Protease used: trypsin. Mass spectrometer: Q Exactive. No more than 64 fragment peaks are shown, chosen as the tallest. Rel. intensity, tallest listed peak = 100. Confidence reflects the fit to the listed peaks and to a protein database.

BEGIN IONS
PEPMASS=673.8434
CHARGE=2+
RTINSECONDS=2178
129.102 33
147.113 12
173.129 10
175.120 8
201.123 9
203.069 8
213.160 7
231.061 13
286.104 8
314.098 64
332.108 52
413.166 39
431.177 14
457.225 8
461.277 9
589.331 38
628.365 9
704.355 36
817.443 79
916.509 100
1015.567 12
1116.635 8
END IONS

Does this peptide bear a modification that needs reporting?
No, there is none to report.

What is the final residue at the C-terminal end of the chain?
Lysine, K.

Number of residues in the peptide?
The peptide has 13 residues.

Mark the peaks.
| m/z | ion |
|---|---|
| 129.102 | y1-H2O |
| 147.113 | y1 |
| 173.129 | int TV-CO |
| 201.123 | int TV |
| 203.069 | a2 |
| 213.160 | int VL |
| 231.061 | b2 |
| 314.098 | b3-H2O |
| 332.108 | b3 |
| 413.166 | b4-H2O |
| 431.177 | b4 |
| 461.277 | y4 |
| 589.331 | y6 |
| 704.355 | y7 |
| 817.443 | y8 |
| 916.509 | y9 |
| 1015.567 | y10 |
| 1116.635 | y11 |

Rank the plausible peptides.
DDTVVLDGAGEKK
Confidence: very high

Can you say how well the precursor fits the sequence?
Theory gives m/z 673.8435; the error is then -0.2 ppm.

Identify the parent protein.
Chaperonin CPN60-2, mitochondrial (LOC101263320, A0A3Q7HGC8), residues 359 to 371.